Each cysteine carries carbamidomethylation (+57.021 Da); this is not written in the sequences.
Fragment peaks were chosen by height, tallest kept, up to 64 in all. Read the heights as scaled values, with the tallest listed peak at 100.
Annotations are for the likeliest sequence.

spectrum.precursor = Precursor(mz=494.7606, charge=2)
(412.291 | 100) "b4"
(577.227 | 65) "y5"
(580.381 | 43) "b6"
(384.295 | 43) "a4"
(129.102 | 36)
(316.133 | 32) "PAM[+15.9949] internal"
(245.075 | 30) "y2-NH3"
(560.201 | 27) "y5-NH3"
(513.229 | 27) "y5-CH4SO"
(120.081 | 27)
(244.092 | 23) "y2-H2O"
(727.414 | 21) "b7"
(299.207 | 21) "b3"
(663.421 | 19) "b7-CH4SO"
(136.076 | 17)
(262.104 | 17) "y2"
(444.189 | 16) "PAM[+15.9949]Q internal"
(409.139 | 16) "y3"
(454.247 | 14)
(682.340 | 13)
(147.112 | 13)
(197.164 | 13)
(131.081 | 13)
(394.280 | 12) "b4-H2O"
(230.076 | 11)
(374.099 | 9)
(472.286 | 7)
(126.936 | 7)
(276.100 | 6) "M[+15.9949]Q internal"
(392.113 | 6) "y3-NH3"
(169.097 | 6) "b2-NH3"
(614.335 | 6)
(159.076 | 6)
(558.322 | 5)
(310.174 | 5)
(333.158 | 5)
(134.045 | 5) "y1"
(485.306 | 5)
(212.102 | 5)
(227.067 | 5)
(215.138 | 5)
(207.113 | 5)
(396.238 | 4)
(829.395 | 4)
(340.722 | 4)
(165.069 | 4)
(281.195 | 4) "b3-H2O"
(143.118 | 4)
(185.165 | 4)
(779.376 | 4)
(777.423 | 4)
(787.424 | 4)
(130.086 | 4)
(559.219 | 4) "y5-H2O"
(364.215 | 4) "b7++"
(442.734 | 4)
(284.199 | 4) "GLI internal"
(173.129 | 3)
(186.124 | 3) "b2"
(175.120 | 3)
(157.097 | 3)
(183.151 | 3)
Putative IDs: {"KGLIPAM[+15.9949]QD": "99%"}
Elemental formula: C42H73N11O14S
Precursor mass error: +0.7 ppm
Share of listed intensity explained: 66%
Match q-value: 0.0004
Observed mass: 987.507 Da
Cleavage: one end was not made by the enzyme
Order not shown by the fragments: K1-G2, P5-A6

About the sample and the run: The digestion used trypsin. Fragmentation type: HCD.